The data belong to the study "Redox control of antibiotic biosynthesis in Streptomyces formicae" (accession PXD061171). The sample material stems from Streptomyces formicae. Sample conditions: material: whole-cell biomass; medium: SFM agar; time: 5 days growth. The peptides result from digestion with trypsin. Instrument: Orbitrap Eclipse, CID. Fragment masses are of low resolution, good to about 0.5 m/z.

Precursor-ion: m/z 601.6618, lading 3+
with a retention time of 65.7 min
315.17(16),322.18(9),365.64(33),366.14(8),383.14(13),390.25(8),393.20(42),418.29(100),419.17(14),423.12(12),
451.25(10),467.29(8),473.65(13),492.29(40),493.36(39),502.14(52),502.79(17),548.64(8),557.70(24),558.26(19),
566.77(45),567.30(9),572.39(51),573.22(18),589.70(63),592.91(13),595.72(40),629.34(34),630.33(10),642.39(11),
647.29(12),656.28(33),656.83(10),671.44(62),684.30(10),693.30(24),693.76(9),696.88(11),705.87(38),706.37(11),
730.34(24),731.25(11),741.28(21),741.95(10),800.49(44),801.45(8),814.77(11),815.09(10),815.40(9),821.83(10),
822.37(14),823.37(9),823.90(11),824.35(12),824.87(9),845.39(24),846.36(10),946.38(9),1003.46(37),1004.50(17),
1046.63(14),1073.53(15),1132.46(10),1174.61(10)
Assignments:
- 322.18: y2
- 393.20: y3
- 492.29: y4
- 629.34: y5
- 315.17: y5 2+
- 730.34: y6
- 365.64: y6 2+
- 845.39: y7
- 423.12: y7 2+
- 946.38: y8
- 473.65: y8 2+
- 1003.46: y9
- 502.14: y9 2+
- 1132.46: y10
- 566.77: y10 2+
- 693.30: y13 2+
- 418.29: b1
- 572.39: b3
- 671.44: b4
- 800.49: b5
- 1073.53: b8
- 1174.61: b9
- 656.28: b10 2+
- 705.87: b11 2+
- 815.09: b13 2+
- 647.29: b10-H2O 2+
- 696.88: b11-H2O 2+
- 390.25: a1
- 595.72: precursor-H2O 3+
- 419.17: b1 iso1
- 573.22: b3 iso1
- 630.33: y5 iso1
- 731.25: y6 iso1
- 801.45: b5 iso1
- 846.36: y7 iso1
- 1004.50: y9 iso1
Possible identities:
#1 [+304.2071]-IPGVEGTDTHVAFR - 99%
Modifications: a TMTpro tag on the N-terminus | Molecular formula: C74[13C]7H128N20[15N]2O24 | Precursor mass error: -0.6 ppm | Explained intensity: 70% | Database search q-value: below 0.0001 | Organism: Streptomyces formicae | Observed mass: 1801.964 Da | Order taken from the database: P2-G3